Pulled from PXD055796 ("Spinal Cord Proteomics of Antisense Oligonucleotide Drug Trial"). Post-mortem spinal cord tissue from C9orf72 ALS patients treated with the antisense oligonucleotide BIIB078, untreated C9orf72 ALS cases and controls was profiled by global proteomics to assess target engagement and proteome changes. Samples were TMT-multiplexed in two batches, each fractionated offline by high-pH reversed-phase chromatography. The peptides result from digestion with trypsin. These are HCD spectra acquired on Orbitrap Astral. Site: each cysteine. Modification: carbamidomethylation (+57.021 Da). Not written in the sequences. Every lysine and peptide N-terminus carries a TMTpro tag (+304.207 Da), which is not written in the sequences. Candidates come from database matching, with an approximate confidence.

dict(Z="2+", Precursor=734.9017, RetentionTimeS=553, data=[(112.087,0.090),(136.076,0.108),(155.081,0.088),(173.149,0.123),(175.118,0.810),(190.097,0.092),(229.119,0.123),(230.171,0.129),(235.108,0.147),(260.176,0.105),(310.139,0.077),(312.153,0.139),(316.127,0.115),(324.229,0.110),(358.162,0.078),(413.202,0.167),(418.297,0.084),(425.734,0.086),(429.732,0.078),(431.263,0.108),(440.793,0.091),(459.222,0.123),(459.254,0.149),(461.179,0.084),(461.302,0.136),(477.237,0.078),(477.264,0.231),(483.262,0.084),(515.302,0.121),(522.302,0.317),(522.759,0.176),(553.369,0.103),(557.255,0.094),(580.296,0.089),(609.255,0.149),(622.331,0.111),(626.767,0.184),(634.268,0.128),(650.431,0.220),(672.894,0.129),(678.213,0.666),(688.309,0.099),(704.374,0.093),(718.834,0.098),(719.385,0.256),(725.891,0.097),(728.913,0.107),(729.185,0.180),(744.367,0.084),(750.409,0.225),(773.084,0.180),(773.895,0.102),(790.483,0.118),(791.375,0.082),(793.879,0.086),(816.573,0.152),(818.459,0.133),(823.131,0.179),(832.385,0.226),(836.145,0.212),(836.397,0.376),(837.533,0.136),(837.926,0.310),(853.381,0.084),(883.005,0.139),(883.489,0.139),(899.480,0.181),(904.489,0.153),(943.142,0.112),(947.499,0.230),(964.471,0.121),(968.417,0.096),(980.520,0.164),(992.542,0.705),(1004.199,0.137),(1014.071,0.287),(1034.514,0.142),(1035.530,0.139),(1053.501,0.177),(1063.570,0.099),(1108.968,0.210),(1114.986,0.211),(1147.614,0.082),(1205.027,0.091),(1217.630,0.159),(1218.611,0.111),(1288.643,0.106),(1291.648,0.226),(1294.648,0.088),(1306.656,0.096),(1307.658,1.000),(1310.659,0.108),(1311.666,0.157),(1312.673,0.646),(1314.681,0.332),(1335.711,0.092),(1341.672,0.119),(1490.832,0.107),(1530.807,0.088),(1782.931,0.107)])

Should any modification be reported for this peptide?
No modifications to list.

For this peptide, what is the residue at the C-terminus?
R (arginine).

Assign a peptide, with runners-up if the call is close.
GDLEVELSFR
Estimated probability: 0.99
Competing matches: -

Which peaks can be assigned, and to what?
| m/z | ion |
|---|---|
| 175.12 | y1 |
| 992.54 | y8 |
| 522.30 | y4 |
| 719.39 | b4 |
| 477.26 | b2 |
| 947.50 | b6 |
| 750.41 | y6 |
| 459.25 | b2-H2O |
| 818.46 | b5 |
| 725.89 | precursor-H2O^2+ |
| 112.09 | R-NH3 immonium |
| 1147.61 | b8 |

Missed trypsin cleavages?
No, none.

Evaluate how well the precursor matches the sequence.
Error -0.4 ppm vs. calculated m/z 734.9020.

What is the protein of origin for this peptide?
Vinexin (SORBS3, O60504), residues 467 to 476.